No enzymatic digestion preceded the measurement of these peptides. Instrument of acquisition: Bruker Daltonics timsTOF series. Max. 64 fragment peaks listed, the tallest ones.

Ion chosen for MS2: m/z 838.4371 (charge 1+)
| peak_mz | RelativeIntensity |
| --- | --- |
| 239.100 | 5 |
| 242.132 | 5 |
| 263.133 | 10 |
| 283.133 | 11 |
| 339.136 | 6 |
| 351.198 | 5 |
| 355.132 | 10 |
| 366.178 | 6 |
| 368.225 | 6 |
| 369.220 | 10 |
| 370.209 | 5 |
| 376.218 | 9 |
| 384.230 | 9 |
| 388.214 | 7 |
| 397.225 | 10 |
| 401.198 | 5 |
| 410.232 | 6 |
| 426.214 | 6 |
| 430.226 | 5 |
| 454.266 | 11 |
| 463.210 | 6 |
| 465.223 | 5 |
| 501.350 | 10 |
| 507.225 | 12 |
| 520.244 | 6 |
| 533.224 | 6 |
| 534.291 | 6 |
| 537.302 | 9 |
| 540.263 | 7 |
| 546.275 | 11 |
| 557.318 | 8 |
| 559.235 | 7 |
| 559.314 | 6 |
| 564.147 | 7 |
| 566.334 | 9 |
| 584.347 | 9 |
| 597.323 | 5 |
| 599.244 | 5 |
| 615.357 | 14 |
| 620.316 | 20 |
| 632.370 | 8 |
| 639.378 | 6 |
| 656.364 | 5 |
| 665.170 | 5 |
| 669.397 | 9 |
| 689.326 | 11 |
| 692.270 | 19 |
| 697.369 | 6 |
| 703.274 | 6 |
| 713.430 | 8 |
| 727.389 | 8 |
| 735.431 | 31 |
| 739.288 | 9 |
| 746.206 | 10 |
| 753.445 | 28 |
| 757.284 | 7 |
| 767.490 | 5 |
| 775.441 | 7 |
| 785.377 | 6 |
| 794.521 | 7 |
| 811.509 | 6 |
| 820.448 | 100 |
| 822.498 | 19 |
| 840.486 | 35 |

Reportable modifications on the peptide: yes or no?
No.

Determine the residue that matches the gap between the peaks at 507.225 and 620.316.
The gap comes to 113.091. The residue that fits is leucine or isoleucine (L/I), residue mass 113.084.

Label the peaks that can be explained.
557.318 y6; 339.136 b4; 507.225 b6; 620.316 b7; 689.326 b8-18; 820.448 prec-18

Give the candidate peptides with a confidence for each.
1. SHGGPALSL (0.99)

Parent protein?
Amyloid beta precursor protein binding family B member 1 (APBB1, O00213), residues 16 to 24.